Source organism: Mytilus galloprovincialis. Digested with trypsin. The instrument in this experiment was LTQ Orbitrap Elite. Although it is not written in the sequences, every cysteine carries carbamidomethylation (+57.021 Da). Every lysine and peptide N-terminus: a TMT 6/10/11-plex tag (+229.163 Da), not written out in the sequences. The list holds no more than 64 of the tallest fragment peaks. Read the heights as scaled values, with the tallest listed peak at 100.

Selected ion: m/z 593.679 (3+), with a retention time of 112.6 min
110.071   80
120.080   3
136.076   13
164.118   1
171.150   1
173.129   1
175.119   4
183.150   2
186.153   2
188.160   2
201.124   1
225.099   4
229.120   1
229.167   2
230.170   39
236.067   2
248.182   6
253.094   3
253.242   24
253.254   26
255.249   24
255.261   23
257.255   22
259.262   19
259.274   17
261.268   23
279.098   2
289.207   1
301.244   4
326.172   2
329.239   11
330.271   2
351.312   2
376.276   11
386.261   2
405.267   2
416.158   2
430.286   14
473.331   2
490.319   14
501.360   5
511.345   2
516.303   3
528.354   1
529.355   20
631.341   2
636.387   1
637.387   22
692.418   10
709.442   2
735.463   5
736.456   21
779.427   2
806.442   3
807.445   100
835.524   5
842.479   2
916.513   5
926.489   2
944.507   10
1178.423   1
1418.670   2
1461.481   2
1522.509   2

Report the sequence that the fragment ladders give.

Precursor (3+) at m/z 593.679: neutral mass 1778.015 Da.

y ions: C-terminus first, starting mass water plus a proton (19.018):
y1 376.276: +357.258 = K(+229.16)
y2 490.319: +114.043 = N
y3 637.387: +147.068 = F
y4 736.456: +99.069 = V
y5 835.524: +99.068 = V
Delta (MH+ - last y): 943.50 = an unresolved gap

b-ion series, N-terminus onward, starting at 1.007 (a proton):
b1 329.239: +328.232 = V with the terminal +229.16
b2 430.286: +101.047 = T
b3 529.355: +99.069 = V
b4 692.418: +163.063 = Y
b5 807.445: +115.027 = D
b6 944.507: +137.062 = H

Answer: the peptide is VTVYDHVVFNK, with calculated mass 1778.013 Da.

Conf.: almost certain, 99%
Assigned peaks: immonium H at 110.071, immonium F at 120.080, immonium Y at 136.076, internal-TV-CO at 173.129, internal-TV at 201.124, internal-DH-CO at 225.099, intact tag at 230.170, internal-DH at 253.094, internal-YD at 279.098, a1+ at 301.244, b1+ at 329.239, y1+ at 376.276, internal-YDH at 416.158, b2+ at 430.286, y2+ at 490.319, a3+ at 501.360, b3-H2O+ at 511.345, b3+ at 529.355, y3+ at 637.387, b4+ at 692.418, y4+ at 736.456, b5+ at 807.445, y5+ at 835.524, a6+ at 916.513, b6-H2O+ at 926.489, b6+ at 944.507